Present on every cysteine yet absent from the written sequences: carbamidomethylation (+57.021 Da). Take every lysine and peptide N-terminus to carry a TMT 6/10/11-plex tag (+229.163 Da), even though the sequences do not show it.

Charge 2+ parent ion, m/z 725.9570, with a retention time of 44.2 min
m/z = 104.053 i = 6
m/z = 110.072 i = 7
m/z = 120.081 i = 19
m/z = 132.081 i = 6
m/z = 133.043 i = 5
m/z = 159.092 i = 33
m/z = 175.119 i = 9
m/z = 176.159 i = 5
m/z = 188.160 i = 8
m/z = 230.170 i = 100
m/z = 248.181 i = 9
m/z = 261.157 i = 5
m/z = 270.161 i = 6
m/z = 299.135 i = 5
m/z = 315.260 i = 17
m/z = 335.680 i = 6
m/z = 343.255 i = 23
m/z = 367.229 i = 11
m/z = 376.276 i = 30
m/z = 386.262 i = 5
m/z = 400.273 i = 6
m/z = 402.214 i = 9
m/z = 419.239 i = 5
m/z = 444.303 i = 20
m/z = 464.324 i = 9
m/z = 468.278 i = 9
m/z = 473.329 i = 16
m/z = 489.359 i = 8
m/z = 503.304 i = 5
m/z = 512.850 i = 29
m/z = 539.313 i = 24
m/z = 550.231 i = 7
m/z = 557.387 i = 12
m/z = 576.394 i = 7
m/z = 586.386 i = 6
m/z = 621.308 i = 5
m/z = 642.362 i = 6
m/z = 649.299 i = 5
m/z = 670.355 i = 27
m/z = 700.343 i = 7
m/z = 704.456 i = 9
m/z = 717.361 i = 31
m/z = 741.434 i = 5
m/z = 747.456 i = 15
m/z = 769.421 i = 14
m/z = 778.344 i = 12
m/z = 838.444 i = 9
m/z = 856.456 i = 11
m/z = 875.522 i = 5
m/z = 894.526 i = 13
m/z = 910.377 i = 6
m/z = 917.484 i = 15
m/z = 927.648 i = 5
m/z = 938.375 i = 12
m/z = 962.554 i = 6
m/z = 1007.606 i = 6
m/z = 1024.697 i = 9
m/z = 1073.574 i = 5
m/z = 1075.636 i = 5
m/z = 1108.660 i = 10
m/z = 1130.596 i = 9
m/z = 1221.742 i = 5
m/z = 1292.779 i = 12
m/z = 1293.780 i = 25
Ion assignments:
  376.276 y1
  489.359 y2
  576.394 y3
  747.456 y5
  894.526 y6
  1007.606 y7
  1108.660 y8
  343.255 b1
  444.303 b2
  557.387 b3
  704.456 b4
  875.522 b6
  962.554 b7
  1075.636 b8
  315.260 a1
  120.081 imm(F)
  230.170 intact tag
Proposed peptide: LTLFGNSLK
Confidence: 99%
Molecular formula: C62[13C]8H117N13[15N]2O17; Theoretical neutral mass: 1449.8961 Da; Mass error: +2.3 ppm; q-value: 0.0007; From protein: Leucine-rich repeat-containing protein 15 (LRRC15, Q8TF66); Residues: 274-282; Measured neutral mass: 1449.899 Da; Order not fixed by the main ion series: G5-N6
Apparently also in the isolation window: HTAMVSWGGVSIPNSPFR [z=3] - y1 175.119, y3 419.239, b2 468.278, b3 539.313, b4 670.355, b5 769.421, b6 856.456, y8 917.484, y10 1073.574, y11 1130.596

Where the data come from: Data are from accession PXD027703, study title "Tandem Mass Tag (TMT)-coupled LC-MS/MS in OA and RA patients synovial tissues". In terms of species, the sample is from Homo sapiens. Quantitative proteomics comparing synovial tissue from rheumatoid arthritis and osteoarthritis patients undergoing joint replacement. Patient samples were pooled into three groups per disease, TMT-labelled, combined into one multiplex and fractionated by high pH reversed phase; each run is one fraction of the mixed sample. Recorded for this sample: run type: fraction series; material: synovial tissue; mixed groups: rheumatoid arthritis pools and osteoarthritis pools; extract: high pH reversed-phase peptide fraction. Digestion enzyme: trypsin. The fragmentation method was HCD, and the measurements were made on Q Exactive.